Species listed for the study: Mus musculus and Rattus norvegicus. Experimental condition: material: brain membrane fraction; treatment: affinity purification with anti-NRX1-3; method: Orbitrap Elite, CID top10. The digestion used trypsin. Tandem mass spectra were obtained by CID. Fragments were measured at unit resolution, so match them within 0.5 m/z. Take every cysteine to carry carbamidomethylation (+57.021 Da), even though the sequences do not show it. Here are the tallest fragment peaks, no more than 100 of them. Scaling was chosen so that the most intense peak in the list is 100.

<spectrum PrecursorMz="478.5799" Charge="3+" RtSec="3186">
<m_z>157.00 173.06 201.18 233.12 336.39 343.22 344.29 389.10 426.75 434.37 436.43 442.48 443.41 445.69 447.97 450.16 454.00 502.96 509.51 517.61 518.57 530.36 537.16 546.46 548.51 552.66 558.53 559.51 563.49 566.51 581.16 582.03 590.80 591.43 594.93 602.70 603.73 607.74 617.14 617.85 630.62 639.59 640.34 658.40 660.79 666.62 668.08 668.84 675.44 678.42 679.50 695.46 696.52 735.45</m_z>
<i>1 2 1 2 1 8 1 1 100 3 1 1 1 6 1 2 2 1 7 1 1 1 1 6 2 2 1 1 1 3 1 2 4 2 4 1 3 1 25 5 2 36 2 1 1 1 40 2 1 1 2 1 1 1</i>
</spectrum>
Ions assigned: y3 +PVK 343.22, y9^2 509.51, y10^2 +Y 590.80, y11^2 +P 639.59, y11^3 426.75, y12^2 +G 668.08, y12^3 445.69, b10^2 546.46, b11^2 +P 594.93
Putative peptide: VGPYGFFAHDPVK
Est. probability: 0.99
Mods: none
Calculated monoisotopic mass: 1432.7139 Da
Intensity explained: 69%
Bond coverage: 6 of 12
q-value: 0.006
Observed mass: 1432.718 Da
Residues the ladder does not order: G5-D10, V12-K13